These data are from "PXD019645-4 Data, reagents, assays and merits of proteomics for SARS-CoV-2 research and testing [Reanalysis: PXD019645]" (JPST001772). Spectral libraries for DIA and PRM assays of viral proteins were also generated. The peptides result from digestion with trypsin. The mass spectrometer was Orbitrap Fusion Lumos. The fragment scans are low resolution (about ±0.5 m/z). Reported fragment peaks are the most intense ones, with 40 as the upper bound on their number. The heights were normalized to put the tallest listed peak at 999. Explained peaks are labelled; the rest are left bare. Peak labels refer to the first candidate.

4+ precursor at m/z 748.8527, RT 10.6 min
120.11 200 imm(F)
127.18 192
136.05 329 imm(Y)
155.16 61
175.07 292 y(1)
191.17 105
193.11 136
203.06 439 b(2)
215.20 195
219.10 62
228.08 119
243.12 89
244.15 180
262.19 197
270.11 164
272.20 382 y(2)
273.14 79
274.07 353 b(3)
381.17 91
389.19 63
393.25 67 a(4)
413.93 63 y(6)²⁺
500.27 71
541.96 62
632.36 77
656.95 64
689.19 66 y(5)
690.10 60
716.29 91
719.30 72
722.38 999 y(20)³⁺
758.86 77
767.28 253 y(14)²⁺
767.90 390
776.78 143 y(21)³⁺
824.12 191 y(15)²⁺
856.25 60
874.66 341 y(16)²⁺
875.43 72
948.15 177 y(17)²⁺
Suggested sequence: AMAFSTGYPGDFTIPRPSGGGVHC[Carbamidomethyl]QEPR, 99%
Calculated monoisotopic mass: 2991.3756 Da | Precursor error: +2.0 ppm | Matched intensity: 60% | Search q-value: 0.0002